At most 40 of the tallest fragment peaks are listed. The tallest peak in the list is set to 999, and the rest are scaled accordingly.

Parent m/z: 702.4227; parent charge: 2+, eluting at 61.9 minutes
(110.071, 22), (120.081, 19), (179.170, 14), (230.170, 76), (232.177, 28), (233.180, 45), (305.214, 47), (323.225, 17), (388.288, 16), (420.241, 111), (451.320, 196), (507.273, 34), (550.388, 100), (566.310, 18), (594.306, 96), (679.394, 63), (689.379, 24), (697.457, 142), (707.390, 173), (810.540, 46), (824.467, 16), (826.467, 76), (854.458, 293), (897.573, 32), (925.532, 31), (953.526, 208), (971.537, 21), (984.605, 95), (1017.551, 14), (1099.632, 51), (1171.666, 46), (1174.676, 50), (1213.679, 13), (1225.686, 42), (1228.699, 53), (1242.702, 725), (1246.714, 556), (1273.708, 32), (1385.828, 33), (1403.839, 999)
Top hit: [+304.2071]-DSSLFVK[+304.2071]
Certainty: 99%
Alternative assignments: -
Modifications: a TMTpro tag on the N-terminus and a TMTpro tag on K7 | Molecular formula: C52[13C]14H108N10[15N]4O18 | Monoisotopic mass: 1402.8317 Da | Intensity explained: 60% | Backbone bonds with an ion: 6 of 6 | Species: Rattus norvegicus
Annotated peaks: 120.08 immonium F | 305.21 whole tag | 420.24 b1 | 451.32 y1 | 507.27 b2 | 550.39 y2 | 566.31 a3 | 594.31 b3 | 679.39 a4 | 689.38 b4-H2O | 697.46 y3 | 707.39 b4 | 810.54 y4 | 826.47 a5 | 854.46 b5 | 897.57 y5 | 925.53 a6 | 953.53 b6 | 984.61 y6 | 1403.84 p

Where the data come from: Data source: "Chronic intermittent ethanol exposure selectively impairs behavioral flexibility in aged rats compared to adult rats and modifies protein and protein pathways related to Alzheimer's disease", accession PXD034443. Sample source (organism): Rattus norvegicus. Sample conditions: material: hippocampus; time: aged (70 weeks old at start); tmt mix: ethanol gavage and water gavage rats; fraction: 9. Digestion enzyme: trypsin. These spectra were measured on Q Exactive HF.